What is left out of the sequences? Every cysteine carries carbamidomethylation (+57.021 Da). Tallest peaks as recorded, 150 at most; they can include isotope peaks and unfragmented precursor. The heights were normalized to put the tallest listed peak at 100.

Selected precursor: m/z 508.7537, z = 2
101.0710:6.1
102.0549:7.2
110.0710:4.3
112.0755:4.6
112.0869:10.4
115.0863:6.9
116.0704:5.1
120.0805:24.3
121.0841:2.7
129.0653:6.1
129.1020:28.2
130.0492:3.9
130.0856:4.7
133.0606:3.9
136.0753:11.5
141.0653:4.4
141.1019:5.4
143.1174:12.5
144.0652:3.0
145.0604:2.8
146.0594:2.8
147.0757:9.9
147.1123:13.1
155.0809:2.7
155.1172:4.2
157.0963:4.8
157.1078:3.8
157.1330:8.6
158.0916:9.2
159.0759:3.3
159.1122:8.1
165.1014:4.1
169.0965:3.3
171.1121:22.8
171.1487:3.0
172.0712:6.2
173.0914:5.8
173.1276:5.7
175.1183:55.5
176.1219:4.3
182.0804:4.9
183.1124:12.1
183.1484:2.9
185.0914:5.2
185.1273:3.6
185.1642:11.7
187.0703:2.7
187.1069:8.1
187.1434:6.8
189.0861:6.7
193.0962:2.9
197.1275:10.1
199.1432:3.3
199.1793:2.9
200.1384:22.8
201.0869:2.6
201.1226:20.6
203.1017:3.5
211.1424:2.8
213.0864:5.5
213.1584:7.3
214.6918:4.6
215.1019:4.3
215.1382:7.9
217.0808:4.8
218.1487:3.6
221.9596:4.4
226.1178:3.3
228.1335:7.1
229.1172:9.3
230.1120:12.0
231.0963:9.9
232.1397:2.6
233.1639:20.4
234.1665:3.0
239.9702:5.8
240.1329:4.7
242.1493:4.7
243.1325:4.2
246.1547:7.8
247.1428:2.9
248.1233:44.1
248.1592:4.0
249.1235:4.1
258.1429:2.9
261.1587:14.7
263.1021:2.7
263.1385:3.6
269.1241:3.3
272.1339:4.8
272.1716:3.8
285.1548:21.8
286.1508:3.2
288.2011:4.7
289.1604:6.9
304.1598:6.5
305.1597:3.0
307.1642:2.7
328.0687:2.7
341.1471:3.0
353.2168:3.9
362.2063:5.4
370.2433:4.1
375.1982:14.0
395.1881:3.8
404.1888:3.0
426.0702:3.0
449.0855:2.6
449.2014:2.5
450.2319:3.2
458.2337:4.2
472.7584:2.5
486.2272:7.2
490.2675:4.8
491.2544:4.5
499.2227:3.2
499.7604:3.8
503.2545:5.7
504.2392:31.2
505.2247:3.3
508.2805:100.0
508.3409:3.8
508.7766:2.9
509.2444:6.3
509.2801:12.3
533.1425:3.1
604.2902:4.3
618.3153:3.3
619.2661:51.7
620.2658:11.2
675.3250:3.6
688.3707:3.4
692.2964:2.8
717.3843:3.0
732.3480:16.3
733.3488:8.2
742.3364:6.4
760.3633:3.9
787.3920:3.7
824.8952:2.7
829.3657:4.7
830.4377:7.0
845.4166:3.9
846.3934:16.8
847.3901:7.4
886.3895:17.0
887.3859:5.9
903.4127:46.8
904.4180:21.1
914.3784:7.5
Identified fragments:
175.1183: y1 +R
304.1598: y2 +E
375.1982: y3 +A
504.2392: y4 +E
619.2661: y5 +D
732.3480: y6 +L
846.3934: y7 +N
903.4127: y8 +G
171.1121: b2 +LG
285.1548: b3 +N
157.1078: y1-18
158.0916: y1-17
286.1508: y2-18
486.2272: y4-18
829.3657: y7-17
886.3895: y8-17
143.1174: a2
102.0549: immonium E
112.0869: immonium R-17
176.1219: y1+i
620.2658: y5+i
733.3488: y6+i
847.3901: y7+i
887.3859: y8-17+i
904.4180: y8+i
Peptide: LGNLDEAER
Estimated confidence: near certain, 99%
Mods: none; Chemical formula: C41H69N13O17; Monoisotopic mass: 1015.4934 Da; Error: -0.6 ppm; Explained intensity: 33%; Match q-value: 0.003; Measured neutral mass: 1015.493 Da; Stretches of unproven order: none

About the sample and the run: Enzyme used for proteolysis: trypsin. Instrument of acquisition: Q Exactive HF.